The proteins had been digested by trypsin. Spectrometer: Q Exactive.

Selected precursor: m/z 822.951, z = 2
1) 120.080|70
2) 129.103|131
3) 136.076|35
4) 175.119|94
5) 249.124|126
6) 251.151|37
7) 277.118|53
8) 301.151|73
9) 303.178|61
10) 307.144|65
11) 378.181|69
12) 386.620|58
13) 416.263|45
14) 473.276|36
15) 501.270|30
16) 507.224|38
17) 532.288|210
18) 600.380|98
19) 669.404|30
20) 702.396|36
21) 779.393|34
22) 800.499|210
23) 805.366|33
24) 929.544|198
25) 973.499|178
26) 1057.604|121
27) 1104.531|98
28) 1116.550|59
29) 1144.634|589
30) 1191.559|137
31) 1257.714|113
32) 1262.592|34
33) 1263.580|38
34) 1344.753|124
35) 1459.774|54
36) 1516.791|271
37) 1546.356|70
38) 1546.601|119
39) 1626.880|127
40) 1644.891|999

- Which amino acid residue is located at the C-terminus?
  Residue: arginine (R).

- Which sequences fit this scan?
  1. KGDSLSQESLALLQR: 0.99

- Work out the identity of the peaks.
  y1	175.12
b3	301.15
y2	303.18
y3	416.26
a5	473.28
b5	501.27
y5	600.38
y7	800.50
y8	929.54
y9	1057.60
b11	1116.55
y10	1144.63
y11	1257.71
y12	1344.75
y13	1459.77
y14	1516.79
p	1644.89

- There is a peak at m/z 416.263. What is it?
  m/z 416.263 is assigned as y3, that is, the last 3 residues (LQR), charge 1+.

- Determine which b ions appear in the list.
  b3, b5 and b11.

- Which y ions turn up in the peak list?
  y1, y2, y3, y5, y7, y8, y9, y10, y11, y12, y13 and y14.

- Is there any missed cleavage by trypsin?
  Missed cleavage count: 1; located after K1.